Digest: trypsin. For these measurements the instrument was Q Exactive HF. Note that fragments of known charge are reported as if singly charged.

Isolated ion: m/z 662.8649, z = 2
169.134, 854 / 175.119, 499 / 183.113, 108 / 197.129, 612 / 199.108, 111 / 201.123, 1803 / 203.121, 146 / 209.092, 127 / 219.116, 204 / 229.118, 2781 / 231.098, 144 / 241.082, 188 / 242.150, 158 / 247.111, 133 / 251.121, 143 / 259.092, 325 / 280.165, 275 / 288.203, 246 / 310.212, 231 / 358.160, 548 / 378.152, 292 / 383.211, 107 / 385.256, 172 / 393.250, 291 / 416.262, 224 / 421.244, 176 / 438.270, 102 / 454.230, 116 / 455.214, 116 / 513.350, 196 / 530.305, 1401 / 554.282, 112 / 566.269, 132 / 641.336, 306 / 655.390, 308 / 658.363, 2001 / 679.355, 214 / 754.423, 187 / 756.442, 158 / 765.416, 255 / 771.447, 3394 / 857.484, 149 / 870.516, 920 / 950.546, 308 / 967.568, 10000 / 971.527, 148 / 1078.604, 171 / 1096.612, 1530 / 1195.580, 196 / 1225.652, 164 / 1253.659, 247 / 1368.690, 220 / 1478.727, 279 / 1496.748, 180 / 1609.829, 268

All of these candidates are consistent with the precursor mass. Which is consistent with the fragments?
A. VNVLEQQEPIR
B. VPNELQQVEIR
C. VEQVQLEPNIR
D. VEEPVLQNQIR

Candidate D.

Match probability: 99%
Peak annotations:
| m/z | ion |
|---|---|
| 169.13 | internal-PV-CO |
| 175.12 | y1+ |
| 197.13 | internal-PV |
| 201.12 | a2+ |
| 229.12 | b2+ |
| 231.10 | internal-EE-CO |
| 241.08 | internal-EE-H2O |
| 242.15 | internal-LQ |
| 259.09 | internal-EE |
| 288.20 | y2+ |
| 310.21 | internal-PVL |
| 358.16 | b3+ |
| 416.26 | y3+ |
| 438.27 | internal-PVLQ |
| 455.21 | b4+ |
| 530.31 | y4+ |
| 554.28 | b5+ |
| 641.34 | y5-NH3+ |
| 658.36 | y5+ |
| 754.42 | y6-NH3+ |
| 771.45 | y6+ |
| 870.52 | y7+ |
| 950.55 | y8-NH3+ |
| 967.57 | y8+ |
| 1078.60 | y9-H2O+ |
| 1096.61 | y9+ |
| 1225.65 | y10+ |